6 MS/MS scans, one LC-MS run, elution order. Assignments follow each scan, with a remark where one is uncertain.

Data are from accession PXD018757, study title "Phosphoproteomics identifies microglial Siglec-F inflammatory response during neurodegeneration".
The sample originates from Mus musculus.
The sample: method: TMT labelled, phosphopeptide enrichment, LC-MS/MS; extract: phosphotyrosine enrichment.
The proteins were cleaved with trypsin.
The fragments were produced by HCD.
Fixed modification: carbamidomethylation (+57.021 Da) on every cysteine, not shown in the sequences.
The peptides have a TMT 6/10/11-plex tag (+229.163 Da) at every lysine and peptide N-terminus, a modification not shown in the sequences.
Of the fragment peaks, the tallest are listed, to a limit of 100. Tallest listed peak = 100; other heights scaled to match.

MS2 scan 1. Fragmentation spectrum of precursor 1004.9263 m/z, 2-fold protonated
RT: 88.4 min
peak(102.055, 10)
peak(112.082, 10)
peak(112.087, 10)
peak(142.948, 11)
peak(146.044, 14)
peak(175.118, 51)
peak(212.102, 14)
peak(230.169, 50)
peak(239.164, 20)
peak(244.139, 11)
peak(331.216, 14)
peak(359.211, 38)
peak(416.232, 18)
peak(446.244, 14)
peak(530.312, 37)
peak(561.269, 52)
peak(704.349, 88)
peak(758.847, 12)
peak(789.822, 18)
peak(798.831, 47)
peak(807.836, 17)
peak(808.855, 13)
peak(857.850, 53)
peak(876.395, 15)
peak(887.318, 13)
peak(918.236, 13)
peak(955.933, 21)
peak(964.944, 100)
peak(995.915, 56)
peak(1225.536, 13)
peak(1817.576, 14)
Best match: ESDY(+79.97)ESIGDLQQCR
Conf.: medium, 75%
Other contenders: ESDYES(+79.97)IGDLQQCR (very low, 15%)
The peaks do not settle the modification site.
Marked peaks (top candidate):
immonium E	102.06
immonium R-NH3	112.09
y1	175.12
cleaved tag	230.17
a1	331.22
b1	359.21
b2	446.24
b3	561.27
y5	704.35
y7	876.40
precursor-H3PO4++	955.93
precursor-H2O++	995.92

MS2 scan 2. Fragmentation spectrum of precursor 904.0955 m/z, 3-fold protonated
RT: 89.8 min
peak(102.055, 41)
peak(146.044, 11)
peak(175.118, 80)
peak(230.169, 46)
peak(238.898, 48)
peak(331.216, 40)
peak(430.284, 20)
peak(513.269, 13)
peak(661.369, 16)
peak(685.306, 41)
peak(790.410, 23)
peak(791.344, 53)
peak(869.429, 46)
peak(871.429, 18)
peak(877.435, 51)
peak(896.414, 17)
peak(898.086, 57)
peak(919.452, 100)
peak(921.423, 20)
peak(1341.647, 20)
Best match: TVSGSEEPLPDTY(+79.97)RPPEELER
Conf.: high, 98%
Molecular formula: C111[13C]4H182N28[15N]O44P
Marked peaks:
immonium E	102.06
y1	175.12
cleaved tag	230.17
b1	331.22
b2	430.28
y8++	513.27
b5	661.37
y10++	685.31
b6	790.41
y12++	791.34
y7	869.43
precursor-H3PO4+++	871.43
y14++	896.41
precursor-H2O+++	898.09
b7	919.45
b14++	921.42

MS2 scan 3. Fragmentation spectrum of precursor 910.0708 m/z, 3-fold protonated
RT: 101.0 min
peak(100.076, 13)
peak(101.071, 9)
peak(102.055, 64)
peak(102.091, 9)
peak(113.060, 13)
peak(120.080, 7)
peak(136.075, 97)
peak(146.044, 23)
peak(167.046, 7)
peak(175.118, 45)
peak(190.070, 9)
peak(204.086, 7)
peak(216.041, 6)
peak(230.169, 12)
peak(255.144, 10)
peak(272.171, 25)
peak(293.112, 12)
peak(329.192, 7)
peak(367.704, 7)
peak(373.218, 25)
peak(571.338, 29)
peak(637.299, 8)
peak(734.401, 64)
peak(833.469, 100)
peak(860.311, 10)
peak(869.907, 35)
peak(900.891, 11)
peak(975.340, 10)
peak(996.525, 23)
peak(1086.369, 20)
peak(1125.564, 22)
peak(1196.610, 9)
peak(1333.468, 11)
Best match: VGQGYVYEAAQTEQDEY(+79.97)DTPR
Conf.: high, 99%
Molecular formula: C112[13C]4H172N28[15N]O45P
Marked peaks:
immonium Q	101.07
immonium E	102.06
immonium Y	136.08
y1	175.12
immonium Y(ph)	216.04
cleaved tag	230.17
y2-NH3	255.14
y2	272.17
int(YE)	293.11
y3	373.22
b4	571.34
b5	734.40
b6	833.47
y6	860.31
y7	975.34
b7	996.53
y8-NH3	1086.37
b8	1125.56
b9	1196.61

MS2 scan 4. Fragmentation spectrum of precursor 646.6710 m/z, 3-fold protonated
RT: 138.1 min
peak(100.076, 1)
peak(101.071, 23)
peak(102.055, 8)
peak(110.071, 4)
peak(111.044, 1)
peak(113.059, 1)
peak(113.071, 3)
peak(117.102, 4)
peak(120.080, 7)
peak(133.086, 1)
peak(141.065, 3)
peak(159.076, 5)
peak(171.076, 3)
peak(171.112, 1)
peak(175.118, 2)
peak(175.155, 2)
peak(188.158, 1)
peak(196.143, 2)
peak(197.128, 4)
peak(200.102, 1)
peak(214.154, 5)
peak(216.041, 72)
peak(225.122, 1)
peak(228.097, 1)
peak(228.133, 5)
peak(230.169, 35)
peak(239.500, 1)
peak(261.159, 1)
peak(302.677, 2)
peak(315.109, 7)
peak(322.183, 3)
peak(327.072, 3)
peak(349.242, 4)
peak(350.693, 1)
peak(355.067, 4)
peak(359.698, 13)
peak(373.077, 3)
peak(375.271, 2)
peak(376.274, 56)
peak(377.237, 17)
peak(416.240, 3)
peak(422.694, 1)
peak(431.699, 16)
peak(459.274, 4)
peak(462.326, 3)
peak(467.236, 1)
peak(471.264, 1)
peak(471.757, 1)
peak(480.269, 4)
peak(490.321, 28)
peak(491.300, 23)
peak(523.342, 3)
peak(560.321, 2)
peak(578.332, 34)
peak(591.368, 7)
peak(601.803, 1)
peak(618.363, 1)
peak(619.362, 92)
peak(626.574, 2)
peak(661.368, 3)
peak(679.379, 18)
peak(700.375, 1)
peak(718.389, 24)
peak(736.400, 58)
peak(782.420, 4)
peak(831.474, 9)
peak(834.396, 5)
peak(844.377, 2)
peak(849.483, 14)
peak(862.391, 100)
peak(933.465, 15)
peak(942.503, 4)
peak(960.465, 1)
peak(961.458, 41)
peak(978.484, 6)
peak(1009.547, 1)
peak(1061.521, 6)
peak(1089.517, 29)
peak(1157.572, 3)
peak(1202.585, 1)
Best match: FLEY(+79.97)VQLGTSDK
Conf.: high, 99%
Molecular formula: C80[13C]8H139N16[15N]2O28P
Marked peaks:
immonium Q	101.07
immonium E	102.06
immonium F	120.08
int(GT-H2O)	141.07
int(GT)	159.08
int(LG)	171.11
immonium Y(ph)	216.04
int(VQ)	228.13
cleaved tag	230.17
a1	349.24
int(EY(+79.97)-H2O)	355.07
y5-H2O++	359.70
int(EY(+79.97))	373.08
y1	376.27
b1	377.24
y6-H2O++	416.24
a2	462.33
y7-H2O++	480.27
b2	490.32
y2	491.30
y3-H2O	560.32
y3	578.33
a3	591.37
b3	619.36
y4-H2O	661.37
y4	679.38
y5-H2O	718.39
y5	736.40
y6-H2O	831.47
a4	834.40
b4-H2O	844.38
y6	849.48
b4	862.39
a5	933.47
b5	961.46
a6	1061.52
b6	1089.52

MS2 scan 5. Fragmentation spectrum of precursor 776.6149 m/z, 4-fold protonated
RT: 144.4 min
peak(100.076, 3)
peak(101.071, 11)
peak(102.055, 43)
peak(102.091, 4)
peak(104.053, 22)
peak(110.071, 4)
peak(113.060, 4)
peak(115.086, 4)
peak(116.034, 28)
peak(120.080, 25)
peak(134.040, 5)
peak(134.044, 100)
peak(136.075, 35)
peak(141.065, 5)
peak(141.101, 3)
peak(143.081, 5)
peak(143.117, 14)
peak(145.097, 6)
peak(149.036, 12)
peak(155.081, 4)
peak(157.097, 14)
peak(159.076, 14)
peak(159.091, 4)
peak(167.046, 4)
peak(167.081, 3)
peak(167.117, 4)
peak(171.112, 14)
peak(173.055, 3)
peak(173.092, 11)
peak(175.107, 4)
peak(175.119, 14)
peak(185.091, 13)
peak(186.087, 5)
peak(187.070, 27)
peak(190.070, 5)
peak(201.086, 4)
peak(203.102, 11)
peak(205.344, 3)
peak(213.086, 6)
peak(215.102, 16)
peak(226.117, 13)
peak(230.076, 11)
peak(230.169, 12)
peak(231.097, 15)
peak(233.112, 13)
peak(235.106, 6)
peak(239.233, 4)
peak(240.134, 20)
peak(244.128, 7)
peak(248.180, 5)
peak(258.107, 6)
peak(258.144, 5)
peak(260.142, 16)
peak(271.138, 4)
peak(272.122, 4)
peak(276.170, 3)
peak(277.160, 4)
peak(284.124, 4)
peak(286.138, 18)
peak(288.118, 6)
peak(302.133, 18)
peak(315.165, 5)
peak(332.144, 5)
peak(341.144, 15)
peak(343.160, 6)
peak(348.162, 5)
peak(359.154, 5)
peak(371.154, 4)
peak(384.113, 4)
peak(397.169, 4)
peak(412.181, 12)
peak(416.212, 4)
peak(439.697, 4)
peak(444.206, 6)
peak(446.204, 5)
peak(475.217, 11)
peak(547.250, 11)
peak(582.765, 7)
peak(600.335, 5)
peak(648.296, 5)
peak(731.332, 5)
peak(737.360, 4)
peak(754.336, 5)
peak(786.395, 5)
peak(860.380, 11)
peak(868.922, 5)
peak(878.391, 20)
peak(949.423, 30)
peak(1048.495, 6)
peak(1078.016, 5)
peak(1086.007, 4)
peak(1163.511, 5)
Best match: SLNPQKSGEEEDS(+79.97)GSAAQLGMCNR
Conf.: very low, 25%
Other contenders: SLNPQKSGEEEDSGS(+79.97)AAQLGMCNR (very low, 15%); SLNPQKS(+79.97)GEEEDSGSAAQLGMCNR (very low, 10%); S(+79.97)LNPQKSGEEEDSGSAAQLGMCNR (very low, 10%)
The peaks do not settle the modification site.
Marked peaks (top candidate):
immonium Q	101.07
immonium E	102.06
immonium M	104.05
y1	175.12
cleaved tag	230.17
y7++	439.70
y8++	475.22
y11++	582.77
y7	878.39
y8	949.42
b16++	1078.02

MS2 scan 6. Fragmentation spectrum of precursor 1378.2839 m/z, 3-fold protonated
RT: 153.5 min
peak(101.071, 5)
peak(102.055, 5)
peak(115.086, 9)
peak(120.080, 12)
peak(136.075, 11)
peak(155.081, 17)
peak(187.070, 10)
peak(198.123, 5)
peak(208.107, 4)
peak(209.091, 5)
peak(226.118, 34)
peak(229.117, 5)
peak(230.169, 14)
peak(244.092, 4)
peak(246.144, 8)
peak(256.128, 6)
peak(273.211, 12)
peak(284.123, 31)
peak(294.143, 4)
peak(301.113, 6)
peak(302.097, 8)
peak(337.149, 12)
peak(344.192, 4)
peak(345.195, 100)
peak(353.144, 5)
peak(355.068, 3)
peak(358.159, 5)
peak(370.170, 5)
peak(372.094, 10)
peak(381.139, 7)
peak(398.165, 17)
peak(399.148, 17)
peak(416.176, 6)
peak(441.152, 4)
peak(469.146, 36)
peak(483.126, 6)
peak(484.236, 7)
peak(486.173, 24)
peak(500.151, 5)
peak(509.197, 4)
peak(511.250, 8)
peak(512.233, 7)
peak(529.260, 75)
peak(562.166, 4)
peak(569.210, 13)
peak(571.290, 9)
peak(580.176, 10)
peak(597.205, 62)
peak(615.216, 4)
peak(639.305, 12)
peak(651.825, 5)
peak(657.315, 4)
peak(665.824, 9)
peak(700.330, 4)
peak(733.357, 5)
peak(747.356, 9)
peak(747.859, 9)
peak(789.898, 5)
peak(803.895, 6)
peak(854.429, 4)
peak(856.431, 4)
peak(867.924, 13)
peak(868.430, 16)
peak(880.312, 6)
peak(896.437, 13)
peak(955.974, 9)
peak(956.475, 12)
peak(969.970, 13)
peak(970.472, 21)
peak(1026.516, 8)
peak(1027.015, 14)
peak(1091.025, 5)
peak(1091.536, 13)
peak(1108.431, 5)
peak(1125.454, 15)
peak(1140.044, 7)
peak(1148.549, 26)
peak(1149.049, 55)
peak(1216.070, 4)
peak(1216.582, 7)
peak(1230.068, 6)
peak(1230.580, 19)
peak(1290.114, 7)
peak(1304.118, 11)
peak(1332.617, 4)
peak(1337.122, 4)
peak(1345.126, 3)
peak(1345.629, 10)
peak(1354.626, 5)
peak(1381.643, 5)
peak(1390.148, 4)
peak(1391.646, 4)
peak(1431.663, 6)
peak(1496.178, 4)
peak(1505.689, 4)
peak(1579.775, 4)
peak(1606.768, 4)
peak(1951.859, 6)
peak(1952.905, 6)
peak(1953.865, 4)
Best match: DPEERPTFEYLQGFLEDYFTATEPQY(+79.97)QPGENL
Conf.: high, 99%
Molecular formula: C182[13C]4H264N40[15N]O64P
Marked peaks:
immonium Q	101.07
immonium E	102.06
immonium F	120.08
immonium Y	136.08
y2-NH3	229.12
cleaved tag	230.17
y2	246.14
int(PGE)	284.12
int(GEN)	301.11
b1	345.20
y3-NH3	358.16
int(PGEN)	398.17
int(PQY(+79.97))	469.15
int(QY(+79.97)Q)	500.15
y5-H2O	511.25
y5-NH3	512.23
y5	529.26
b3	571.29
int(PQY(+79.97)Q)	597.21
y6-H2O	639.31
y6	657.32
b9++	665.82
b4	700.33
b10++	747.36
b10++ 13C	747.86
b11++	803.90
b5	856.43
b12++	867.92
b12++ 13C	868.43
b13++	896.44
b14++	969.97
b14++ 13C	970.47
b15++	1026.52
b15++ 13C	1027.02
b16++	1091.03
y9-NH3	1108.43
y9	1125.45
b17-NH3++	1140.04
b17++	1148.55
b17++ 13C	1149.05
b18++	1230.07
b20-H2O++	1345.13
precursor-H3PO4+++	1345.63
b22-NH3++	1431.66
b23-NH3++	1496.18
b11	1606.77